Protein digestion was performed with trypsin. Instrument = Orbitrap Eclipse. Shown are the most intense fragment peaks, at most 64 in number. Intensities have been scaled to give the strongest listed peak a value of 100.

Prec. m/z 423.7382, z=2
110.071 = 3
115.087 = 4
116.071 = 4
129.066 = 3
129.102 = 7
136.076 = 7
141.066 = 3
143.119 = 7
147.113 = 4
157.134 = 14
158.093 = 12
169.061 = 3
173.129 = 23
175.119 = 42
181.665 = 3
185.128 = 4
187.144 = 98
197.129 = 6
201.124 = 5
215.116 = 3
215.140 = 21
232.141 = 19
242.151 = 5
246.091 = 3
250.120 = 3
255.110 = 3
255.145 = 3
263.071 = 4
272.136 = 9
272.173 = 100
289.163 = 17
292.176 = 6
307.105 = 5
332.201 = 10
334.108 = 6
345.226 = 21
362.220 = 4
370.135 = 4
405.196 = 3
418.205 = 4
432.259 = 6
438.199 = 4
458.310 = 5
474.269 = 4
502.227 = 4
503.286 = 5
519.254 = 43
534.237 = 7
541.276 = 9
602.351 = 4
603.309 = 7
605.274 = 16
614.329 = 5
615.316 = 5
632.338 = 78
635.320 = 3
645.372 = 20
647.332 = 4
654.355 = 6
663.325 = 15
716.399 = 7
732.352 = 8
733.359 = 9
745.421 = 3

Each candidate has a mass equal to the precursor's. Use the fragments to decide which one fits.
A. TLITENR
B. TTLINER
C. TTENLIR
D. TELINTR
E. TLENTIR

Answer: A

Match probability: 99%
Explained peaks: 158.093 [y1-NH3+] | 175.119 [y1+] | 187.144 [a2+] | 197.129 [b2-H2O+] | 215.140 [b2+] | 272.136 [y2-NH3+] | 289.163 [y2+] | 418.205 [y3+] | 502.227 [y4-NH3+] | 519.254 [y4+] | 614.329 [y5-H2O+] | 615.316 [y5-NH3+] | 632.338 [y5+] | 745.421 [y6+]